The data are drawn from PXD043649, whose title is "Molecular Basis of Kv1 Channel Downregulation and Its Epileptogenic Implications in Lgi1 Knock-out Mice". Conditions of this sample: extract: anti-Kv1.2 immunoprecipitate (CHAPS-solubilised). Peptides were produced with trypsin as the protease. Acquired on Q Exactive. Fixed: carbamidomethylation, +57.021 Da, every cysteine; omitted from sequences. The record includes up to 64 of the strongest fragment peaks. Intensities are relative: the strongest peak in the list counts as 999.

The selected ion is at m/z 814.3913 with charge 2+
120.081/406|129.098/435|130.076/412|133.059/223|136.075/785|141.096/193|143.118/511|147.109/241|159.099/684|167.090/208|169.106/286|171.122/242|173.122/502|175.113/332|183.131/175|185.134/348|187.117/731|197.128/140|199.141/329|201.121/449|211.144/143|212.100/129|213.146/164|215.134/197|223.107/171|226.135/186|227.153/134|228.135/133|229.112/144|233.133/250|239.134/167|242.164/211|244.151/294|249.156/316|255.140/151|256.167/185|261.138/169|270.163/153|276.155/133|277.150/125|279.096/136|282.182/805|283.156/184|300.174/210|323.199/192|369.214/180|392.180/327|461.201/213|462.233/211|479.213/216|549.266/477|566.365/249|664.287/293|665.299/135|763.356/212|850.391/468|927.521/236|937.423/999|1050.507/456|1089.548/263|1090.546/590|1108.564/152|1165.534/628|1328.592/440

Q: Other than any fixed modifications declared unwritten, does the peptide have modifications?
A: No.

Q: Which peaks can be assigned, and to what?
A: 937.423 = y8, 282.182 = b3-H2O, 136.075 = immonium Y, 1165.534 = y10, 549.266 = y4, 850.391 = y7, 1050.507 = y9, 1328.592 = y11, 392.180 = internal-LYD, 664.287 = y5, 479.213 = internal-SLYD, 763.356 = y6, 462.233 = y3, 276.155 = y2

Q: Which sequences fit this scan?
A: VSLYDLSSVDSWEK
Posterior probability: 0.99